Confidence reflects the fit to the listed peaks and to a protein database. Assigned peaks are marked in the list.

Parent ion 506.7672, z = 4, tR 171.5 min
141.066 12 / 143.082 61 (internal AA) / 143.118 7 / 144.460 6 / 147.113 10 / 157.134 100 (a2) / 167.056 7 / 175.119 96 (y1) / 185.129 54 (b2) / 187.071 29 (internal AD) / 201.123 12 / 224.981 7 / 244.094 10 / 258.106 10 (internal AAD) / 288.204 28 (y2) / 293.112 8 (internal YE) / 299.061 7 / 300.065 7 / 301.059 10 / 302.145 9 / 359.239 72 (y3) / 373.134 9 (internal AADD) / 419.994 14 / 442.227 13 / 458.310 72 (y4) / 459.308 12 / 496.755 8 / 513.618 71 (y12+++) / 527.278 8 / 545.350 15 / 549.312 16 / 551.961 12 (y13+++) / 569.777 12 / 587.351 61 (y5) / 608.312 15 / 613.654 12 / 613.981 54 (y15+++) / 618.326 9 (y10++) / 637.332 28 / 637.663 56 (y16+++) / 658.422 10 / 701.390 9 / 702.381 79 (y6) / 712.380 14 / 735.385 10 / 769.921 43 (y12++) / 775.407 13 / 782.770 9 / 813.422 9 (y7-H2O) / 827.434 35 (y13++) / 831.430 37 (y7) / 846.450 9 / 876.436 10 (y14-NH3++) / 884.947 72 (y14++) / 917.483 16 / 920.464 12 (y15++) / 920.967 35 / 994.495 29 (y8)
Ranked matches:
  LAADDFRLKYEN[Deamidated]EVALR	99%
Elemental formula: C90H142N24O29 | Calculated mass: 2023.0375 Da | Intensity explained: 75% | From protein: Keratin, type I cytoskeletal 10 (KRT10, P13645) | Location: 229-245 | Species: Homo sapiens

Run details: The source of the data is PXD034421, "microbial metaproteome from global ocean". The origin of the sample is Escherichia coli. Sample details: material: seawater plankton. Protease used: trypsin. MS/MS acquired on Q Exactive.